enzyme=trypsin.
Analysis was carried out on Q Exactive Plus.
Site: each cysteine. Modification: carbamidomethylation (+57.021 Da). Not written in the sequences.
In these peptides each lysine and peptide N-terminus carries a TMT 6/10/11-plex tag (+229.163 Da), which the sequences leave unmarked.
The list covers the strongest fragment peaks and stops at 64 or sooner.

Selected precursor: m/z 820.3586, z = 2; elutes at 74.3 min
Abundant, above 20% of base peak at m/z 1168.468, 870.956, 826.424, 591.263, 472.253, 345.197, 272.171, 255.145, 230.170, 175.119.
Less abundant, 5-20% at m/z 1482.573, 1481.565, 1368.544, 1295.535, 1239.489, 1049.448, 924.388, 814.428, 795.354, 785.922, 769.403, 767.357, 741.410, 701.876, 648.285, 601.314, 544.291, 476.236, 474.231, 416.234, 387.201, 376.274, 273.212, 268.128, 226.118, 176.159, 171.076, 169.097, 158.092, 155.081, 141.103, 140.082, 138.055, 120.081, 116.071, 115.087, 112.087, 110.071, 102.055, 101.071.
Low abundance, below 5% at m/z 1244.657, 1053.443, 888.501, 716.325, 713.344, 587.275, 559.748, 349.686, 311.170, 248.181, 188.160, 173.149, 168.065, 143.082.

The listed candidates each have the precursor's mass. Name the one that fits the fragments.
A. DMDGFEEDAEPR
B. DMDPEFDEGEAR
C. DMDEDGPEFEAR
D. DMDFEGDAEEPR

Candidate A: DMDGFEEDAEPR.

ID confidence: very strong
Ions assigned: 102.055 imm. E | 112.087 imm. R-17 | 120.081 imm. F | 158.092 y1-17 | 175.119 y1 | 230.170 whole tag | 255.145 y2-17 | 272.171 y2 | 345.197 b1 | 472.253 y4 | 476.236 b2 | 587.275 y5 | 591.263 b3 | 648.285 b4 | 716.325 y6 | 767.357 a5 | 795.354 b5 | 924.388 b6 | 1049.448 y9 | 1053.443 b7 | 1168.468 b8 | 1239.489 b9 | 1295.535 y11 | 1368.544 b10